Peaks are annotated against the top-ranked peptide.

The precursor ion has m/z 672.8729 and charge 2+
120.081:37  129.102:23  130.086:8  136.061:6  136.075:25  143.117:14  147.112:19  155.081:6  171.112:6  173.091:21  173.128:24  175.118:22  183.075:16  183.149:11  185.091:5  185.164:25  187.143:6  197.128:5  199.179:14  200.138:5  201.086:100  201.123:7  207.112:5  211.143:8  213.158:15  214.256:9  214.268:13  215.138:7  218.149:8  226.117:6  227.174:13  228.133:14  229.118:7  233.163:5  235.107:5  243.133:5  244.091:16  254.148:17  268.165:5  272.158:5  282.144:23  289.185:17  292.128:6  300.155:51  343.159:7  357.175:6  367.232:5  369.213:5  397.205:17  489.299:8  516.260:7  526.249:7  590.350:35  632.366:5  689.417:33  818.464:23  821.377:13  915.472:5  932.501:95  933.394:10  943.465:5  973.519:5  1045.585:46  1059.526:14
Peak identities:
129.102: y(1)-18
130.086: y(1)-17
143.117: internal-AV-28
147.112: y(1)
171.112: internal-AV
173.091: a(2)
183.075: b(2)-18
185.164: internal-VI-28
200.138: y(2)-18
201.086: b(2)
201.123: y(2)-17
213.158: internal-VI
218.149: y(2)
228.133: internal-IN
229.118: internal-EV
244.091: internal-NE
272.158: a(3)
282.144: b(3)-18
289.185: y(3)
300.155: b(3)
343.159: internal-NEV
357.175: internal-INE
489.299: y(5)
590.350: y(6)
689.417: y(7)
818.464: y(8)
915.472: y(9)-17
932.501: y(9)
943.465: b(9)
1045.585: y(10)
Proposed peptides:
1. EAVINEVTSLAAK, 99%
PTMs: none
Molecular formula: C58H101N15O21
Theoretical neutral mass: 1343.7296 Da
Precursor error: +1.2 ppm
Backbone bonds with an ion: 11 of 12
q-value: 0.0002
Order taken from the database: E1-A2

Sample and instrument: Enzyme used for proteolysis: trypsin. Which instrument? Q Exactive HF.